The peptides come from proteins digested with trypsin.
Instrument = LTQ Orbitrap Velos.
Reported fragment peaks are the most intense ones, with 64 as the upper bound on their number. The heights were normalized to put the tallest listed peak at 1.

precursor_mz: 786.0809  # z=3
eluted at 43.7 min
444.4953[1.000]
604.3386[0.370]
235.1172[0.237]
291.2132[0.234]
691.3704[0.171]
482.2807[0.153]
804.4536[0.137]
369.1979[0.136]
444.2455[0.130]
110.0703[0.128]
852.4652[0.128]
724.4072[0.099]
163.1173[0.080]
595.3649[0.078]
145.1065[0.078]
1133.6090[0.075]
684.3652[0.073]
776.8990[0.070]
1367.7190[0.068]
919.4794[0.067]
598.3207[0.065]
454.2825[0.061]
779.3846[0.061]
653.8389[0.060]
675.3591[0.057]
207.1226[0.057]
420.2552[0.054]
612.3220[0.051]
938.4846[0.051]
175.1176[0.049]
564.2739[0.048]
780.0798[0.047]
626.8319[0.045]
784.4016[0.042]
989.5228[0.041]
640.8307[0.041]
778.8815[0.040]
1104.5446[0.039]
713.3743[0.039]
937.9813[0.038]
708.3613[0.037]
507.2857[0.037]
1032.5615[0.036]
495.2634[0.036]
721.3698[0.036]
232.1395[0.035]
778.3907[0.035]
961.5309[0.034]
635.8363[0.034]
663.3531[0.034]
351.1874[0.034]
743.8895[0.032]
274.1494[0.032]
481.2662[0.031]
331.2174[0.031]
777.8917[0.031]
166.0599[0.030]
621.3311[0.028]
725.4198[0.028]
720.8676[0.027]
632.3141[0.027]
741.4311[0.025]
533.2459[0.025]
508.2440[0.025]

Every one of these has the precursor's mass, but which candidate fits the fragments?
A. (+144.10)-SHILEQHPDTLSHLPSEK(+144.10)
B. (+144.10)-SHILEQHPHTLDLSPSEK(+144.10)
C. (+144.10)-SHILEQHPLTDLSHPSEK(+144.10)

Option B.

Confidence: 0.99
What each peak is:
H immonium: 110.0703
intact tag: 145.1065
int. HP-CO: 207.1226
b1: 232.1395
int. HP: 235.1172
y1: 291.2132
b2-H2O: 351.1874
b2: 369.1979
y2: 420.2552
a3: 454.2825
b3: 482.2807
b7++: 495.2634
y3: 507.2857
int. LEQH: 508.2440
int. PHTLD: 564.2739
b4: 595.3649
y4: 604.3386
b9++: 612.3220
y10-H2O++: 626.8319
y10++: 635.8363
b10-H2O++: 653.8389
y16+++: 663.3531
y11-H2O++: 675.3591
y11++: 684.3652
y5: 691.3704
b5: 724.4072
b5 M+1: 725.4198
y12-H2O++: 743.8895
b12++: 776.8990
prec-H2O+++: 780.0798
y6: 804.4536
b6: 852.4652
y7: 919.4794
y15++: 937.9813
y15++ M+1: 938.4846
a7: 961.5309
b7: 989.5228
y8: 1032.5615
y9: 1133.6090
y11: 1367.7190